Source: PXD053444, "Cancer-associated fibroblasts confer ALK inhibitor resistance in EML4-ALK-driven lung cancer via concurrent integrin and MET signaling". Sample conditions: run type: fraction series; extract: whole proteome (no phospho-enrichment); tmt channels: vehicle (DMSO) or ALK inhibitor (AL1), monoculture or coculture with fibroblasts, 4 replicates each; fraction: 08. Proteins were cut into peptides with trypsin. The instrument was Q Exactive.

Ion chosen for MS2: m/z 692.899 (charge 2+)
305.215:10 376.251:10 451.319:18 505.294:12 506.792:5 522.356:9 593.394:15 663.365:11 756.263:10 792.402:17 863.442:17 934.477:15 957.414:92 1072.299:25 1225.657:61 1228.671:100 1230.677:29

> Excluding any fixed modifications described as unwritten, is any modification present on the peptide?
Yes, namely a TMTpro tag on the N-terminus and a TMTpro tag on K8.

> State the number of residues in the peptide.
Residue count: 8.

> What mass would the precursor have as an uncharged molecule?
First m/z − 1.00728, then × 2: 1383.783 Da.

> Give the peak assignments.
305.215 tag ion | 376.251 b1 | 451.319 y1 | 505.294 b2 | 522.356 y2 | 593.394 y3 | 663.365 b4 | 792.402 b5 | 863.442 b6 | 934.477 b7

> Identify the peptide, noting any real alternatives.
{"[TMTpro]-AESAEAAK[TMTpro]": "very high"}